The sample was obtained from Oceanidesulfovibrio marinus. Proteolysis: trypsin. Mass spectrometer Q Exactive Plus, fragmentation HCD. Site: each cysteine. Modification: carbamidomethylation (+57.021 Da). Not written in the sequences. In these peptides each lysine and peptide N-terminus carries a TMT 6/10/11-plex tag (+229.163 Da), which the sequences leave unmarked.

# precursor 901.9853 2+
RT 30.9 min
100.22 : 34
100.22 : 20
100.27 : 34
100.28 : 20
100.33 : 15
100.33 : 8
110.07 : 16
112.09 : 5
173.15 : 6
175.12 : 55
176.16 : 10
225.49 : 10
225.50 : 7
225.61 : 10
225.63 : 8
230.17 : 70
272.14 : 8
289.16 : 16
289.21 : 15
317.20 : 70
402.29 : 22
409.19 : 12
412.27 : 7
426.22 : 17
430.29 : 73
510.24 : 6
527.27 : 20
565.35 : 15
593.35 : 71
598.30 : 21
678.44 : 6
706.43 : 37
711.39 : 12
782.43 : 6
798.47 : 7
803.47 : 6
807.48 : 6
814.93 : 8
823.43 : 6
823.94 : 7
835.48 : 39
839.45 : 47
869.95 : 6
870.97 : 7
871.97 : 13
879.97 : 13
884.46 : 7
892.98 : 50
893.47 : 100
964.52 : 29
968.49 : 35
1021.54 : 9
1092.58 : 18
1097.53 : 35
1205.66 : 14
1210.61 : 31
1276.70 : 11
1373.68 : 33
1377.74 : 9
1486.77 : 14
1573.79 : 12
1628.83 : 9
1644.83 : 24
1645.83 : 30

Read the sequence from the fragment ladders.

The precursor m/z of 901.9853 at charge 2+ translates to a neutral mass of 1801.956 Da.

y-ion ladder, read starting at the C-terminus, from H2O plus a proton (19.018):
y1 175.12: +156.10 = R
y2 289.16: +114.04 = N
y3 426.22: +137.06 = H
y4 527.27: +101.05 = T
y5 598.30: +71.03 = A
y6 711.39: +113.09 = L/I
y7 782.43: +71.04 = A
y8 839.45: +57.02 = G
y9 968.49: +129.04 = E
y10 1097.53: +129.04 = E
y11 1210.61: +113.08 = L/I
y12 1373.68: +163.07 = Y
y13 1486.77: +113.09 = L/I
Step from the final y ion to the whole peptide (MH+): 316.19 = S with the terminal +229.16

b-ion series, N-terminus onward, starting at 1.007 (a proton):
b1 317.20: +316.19 = S with the terminal +229.16
b2 430.29: +113.09 = L/I
b3 593.35: +163.06 = Y
b4 706.43: +113.08 = L/I
b5 835.48: +129.05 = E
b6 964.52: +129.04 = E
b7 1021.54: +57.02 = G
b8 1092.58: +71.04 = A
b9 1205.66: +113.08 = L/I
b10 1276.70: +71.04 = A
b11 1377.74: +101.04 = T
b13 1628.83: +251.09 = a gap that may be H + N (this step gives no order)
Remaining mass between the last b ion and MH+ - H2O: 156.12 = R

With a calculated mass of 1801.953 Da, SLYLEEGALATHNR is the matched peptide. Note that the steps do not separate L from I.

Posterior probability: 0.99
Peak labels: precursor-NH3 2+ = 893.47 | b2 = 430.29 | b3 = 593.35 | whole tag = 230.17 | b1 = 317.20 | y1 = 175.12 | precursor-H2O 2+ = 892.98 | y8 = 839.45 | b5 = 835.48 | b4 = 706.43 | y10 = 1097.53 | y9 = 968.49 | y12 = 1373.68 | y11 = 1210.61 | b6 = 964.52 | a2 = 402.29 | y5 = 598.30 | y4 = 527.27 | b8 = 1092.58 | y3 = 426.22 | y2 = 289.16 | H immonium = 110.07 | a1 = 289.21 | a3 = 565.35 | b9 = 1205.66 | y13 = 1486.77 | y6 = 711.39 | y3-NH3 = 409.19 | b10 = 1276.70 | b7 = 1021.54 | b13 = 1628.83 | b11 = 1377.74 | y2-NH3 = 272.14 | b13 2+ = 814.93 | b2-H2O = 412.27 | y7 = 782.43 | a4 = 678.44 | y4-NH3 = 510.24 | a5 = 807.48 | R-NH3 immonium = 112.09